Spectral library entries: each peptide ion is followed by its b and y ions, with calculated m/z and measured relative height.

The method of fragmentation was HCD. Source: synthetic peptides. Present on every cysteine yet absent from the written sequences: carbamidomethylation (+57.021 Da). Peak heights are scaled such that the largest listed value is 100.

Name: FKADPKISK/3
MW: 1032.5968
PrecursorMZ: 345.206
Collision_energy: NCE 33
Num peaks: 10
147.113 48 y_1
234.145 100 y_2
276.171 27 b_2
286.692 70 y_5++
347.229 54 y_3
462.235 37 b_4
475.324 61 y_4
572.377 11 y_5
687.382 1 b_6
758.441 2 y_7

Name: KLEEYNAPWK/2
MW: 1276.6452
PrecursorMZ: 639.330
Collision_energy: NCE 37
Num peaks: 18
147.113 17 y_1
242.186 8 b_2
333.192 28 y_2
371.229 6 b_3
424.711 1 b_7++
430.245 100 y_3
500.271 4 b_4
501.282 21 y_4
615.325 10 y_5
663.335 6 b_5
777.378 8 b_6
778.388 14 y_6
848.415 16 b_7
907.431 10 y_7
945.468 1 b_8
1036.473 21 y_8
1131.547 1 b_9
1149.557 13 y_9

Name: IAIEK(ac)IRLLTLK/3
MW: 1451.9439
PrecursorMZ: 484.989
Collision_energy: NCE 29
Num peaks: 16
147.113 8 y_1
185.128 17 b_2
260.197 5 y_2
361.245 3 y_3
428.803 1 y_7++
513.855 9 y_8++
578.377 28 y_9++
634.919 97 y_10++
670.437 100 y_11++
743.514 2 y_6
856.598 2 y_7
866.546 1 b_7
979.630 2 b_8
1026.703 2 y_8
1155.746 3 y_9
1193.762 4 b_10

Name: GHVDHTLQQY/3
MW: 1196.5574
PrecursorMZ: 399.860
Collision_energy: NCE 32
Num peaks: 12
182.081 75 y_1
195.088 93 b_2
273.625 47 b_5++
294.156 21 b_3
324.148 100 b_6++
380.690 51 b_7++
409.183 25 b_4
444.720 25 b_8++
546.242 48 b_5
647.290 46 b_6
760.374 24 b_7
888.432 4 b_8

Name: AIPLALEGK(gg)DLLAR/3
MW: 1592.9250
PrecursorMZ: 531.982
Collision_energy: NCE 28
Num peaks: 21
175.119 3 y_1
185.128 16 b_2
246.156 5 y_2
282.181 10 b_3
294.179 10 y_5++
359.240 9 y_3
395.265 5 b_4
415.248 2 y_6++
443.759 5 y_7++
472.324 8 y_4
508.280 2 y_8++
564.822 4 y_9++
587.351 14 y_5
600.341 16 y_10++
656.883 9 y_11++
705.409 100 y_12++
829.489 1 y_6
886.510 10 y_7
1015.553 7 y_8
1128.637 4 y_9
1199.674 6 y_10

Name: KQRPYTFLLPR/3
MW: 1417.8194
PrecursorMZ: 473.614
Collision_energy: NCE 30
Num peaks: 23
175.119 8 y_1
193.132 2 y_3++
249.674 2 y_4++
272.172 24 y_2
337.193 4 b_5++
385.256 35 y_3
387.716 7 b_6++
413.262 2 b_3
461.251 11 b_7++
498.340 48 y_4
503.790 8 y_8++
517.793 8 b_8++
574.335 3 b_9++
581.840 18 y_9++
645.408 26 y_5
645.870 100 y_10++
673.378 3 b_5
746.456 8 y_6
774.426 2 b_6
909.519 1 y_7
921.494 2 b_7
1006.572 4 y_8
1034.578 1 b_8

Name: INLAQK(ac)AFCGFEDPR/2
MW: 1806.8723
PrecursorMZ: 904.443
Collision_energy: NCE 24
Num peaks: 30
175.119 2 y_1
228.134 27 b_2
272.172 100 y_2
341.218 22 b_3
387.199 9 y_3
412.255 12 b_4
516.241 8 y_4
540.314 10 b_5
634.790 2 y_10++
663.310 4 y_5
698.819 11 y_11++
710.420 19 b_6
720.331 22 y_6
734.338 8 y_12++
781.457 16 b_7
790.880 15 y_13++
847.901 4 y_14++
880.362 29 y_7
928.525 10 b_8
1027.430 43 y_8
1088.556 6 b_9
1098.467 54 y_9
1145.577 3 b_10
1268.573 33 y_10
1292.646 4 b_11
1396.631 23 y_11
1421.688 5 b_12
1467.669 16 y_12
1536.715 12 b_13
1580.753 3 y_13

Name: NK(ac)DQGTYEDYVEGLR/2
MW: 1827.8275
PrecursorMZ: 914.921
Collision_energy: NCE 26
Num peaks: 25
175.119 13 y_1
285.156 100 b_2
288.203 4 y_2
345.224 30 y_3
400.183 38 b_3
474.267 36 y_4
528.241 20 b_4
573.336 20 y_5
585.263 8 b_5
686.310 9 b_6
715.333 3 y_12++
736.399 26 y_6
849.374 8 b_7
851.426 31 y_7
857.900 8 y_14++
978.416 4 b_8
980.468 45 y_8
1093.443 5 b_9
1143.532 59 y_9
1244.579 28 y_10
1256.507 1 b_10
1301.601 87 y_11
1355.575 3 b_11
1429.659 35 y_12
1544.686 91 y_13

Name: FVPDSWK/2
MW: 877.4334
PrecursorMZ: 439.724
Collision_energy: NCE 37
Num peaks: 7
147.113 52 y_1
247.144 15 b_2
316.656 35 y_5++
333.192 56 y_2
420.224 80 y_3
535.251 68 y_4
632.304 100 y_5

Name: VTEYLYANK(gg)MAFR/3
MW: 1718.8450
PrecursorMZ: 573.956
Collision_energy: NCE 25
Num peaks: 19
175.119 19 y_1
201.123 85 b_2
322.187 30 y_2
330.166 9 b_3
383.705 11 y_5++
393.224 48 y_3
440.727 18 y_6++
476.245 41 y_7++
524.265 65 y_4
557.777 76 y_8++
614.319 43 y_9++
695.850 77 y_10++
760.372 93 y_11++
766.403 30 y_5
810.896 100 y_12++
880.446 62 y_6
951.483 74 y_7
1114.546 72 y_8
1227.630 11 y_9

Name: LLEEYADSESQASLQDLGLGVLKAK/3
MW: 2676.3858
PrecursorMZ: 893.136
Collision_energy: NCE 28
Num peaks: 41
147.113 7 y_1
218.150 18 y_2
227.175 100 b_2
346.245 19 y_3
356.218 31 b_3
449.808 2 y_9++
459.329 24 y_4
485.261 23 b_4
558.397 3 y_5
571.351 3 y_11++
615.419 26 y_6
627.893 3 y_12++
648.324 8 b_5
671.409 6 y_13++
706.927 9 y_14++
719.361 4 b_6
728.503 9 y_7
770.956 5 y_15++
785.524 42 y_8
814.473 28 y_16++
834.388 5 b_7
878.994 14 y_17++
898.608 37 y_9
922.510 43 y_18++
980.023 55 y_19++
1013.635 27 y_10
1015.542 83 y_20++
1050.463 5 b_9
1097.073 71 y_21++
1141.694 27 y_11
1161.595 37 y_22++
1226.116 56 y_23++
1254.778 15 y_12
1282.658 8 y_24++
1341.810 31 y_13
1412.847 22 y_14
1540.906 4 y_15
1627.938 9 y_16
1756.980 2 y_17
1844.012 2 y_18
1959.039 2 y_19